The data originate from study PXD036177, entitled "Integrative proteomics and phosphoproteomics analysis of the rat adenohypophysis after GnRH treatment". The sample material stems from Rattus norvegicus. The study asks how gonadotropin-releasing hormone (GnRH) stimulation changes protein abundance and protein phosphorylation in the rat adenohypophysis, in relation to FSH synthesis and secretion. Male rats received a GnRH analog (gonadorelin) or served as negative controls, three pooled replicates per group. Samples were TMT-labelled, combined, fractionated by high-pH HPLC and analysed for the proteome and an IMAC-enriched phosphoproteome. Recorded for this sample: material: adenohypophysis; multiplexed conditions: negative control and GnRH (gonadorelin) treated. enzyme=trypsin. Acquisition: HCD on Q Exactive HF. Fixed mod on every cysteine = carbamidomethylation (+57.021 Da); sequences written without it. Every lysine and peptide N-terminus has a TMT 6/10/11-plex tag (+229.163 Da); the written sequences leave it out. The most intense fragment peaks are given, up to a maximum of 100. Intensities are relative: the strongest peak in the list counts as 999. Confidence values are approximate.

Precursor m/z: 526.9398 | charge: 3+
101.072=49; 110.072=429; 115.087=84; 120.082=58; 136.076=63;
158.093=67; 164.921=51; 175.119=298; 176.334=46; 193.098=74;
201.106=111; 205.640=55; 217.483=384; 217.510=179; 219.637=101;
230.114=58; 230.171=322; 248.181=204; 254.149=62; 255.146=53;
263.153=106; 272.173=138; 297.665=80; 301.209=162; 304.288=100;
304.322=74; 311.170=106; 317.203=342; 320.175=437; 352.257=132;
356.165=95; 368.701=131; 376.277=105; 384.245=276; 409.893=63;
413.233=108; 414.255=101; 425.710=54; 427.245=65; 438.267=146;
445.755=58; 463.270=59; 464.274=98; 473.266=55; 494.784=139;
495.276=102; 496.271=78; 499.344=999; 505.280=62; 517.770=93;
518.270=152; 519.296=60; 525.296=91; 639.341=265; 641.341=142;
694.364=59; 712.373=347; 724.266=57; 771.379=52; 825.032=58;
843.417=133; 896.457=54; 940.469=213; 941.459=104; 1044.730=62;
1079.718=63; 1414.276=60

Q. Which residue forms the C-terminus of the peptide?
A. Arginine, symbol R.

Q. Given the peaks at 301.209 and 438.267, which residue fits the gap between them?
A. gap=137.058; residue=histidine (H); residue mass=137.059

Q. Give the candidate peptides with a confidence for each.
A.
#1 AHSNPMADHTLR | 0.99

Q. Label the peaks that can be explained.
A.
175.119 y1
641.341 y5
712.373 y6
843.417 y7
940.469 y8
301.209 b1
438.267 b2
219.637 b2 2+
525.296 b3
263.153 b3 2+
639.341 b4
320.175 b4 2+
368.701 b5 2+
158.093 y1-NH3
255.146 y4-NH3 2+
694.364 y6-H2O
254.149 b3-H2O 2+
311.170 b4-H2O 2+
425.710 b6-NH3 2+
110.072 immonium H
230.171 intact tag

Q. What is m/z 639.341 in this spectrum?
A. The ion b4 accounts for m/z 639.341: the first 4 residues (AHSN), charge 1+.

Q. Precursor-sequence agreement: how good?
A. Compared with the calculated m/z (526.9385), the error amounts to +2.5 ppm.

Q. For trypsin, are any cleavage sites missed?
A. Missed sites: 0.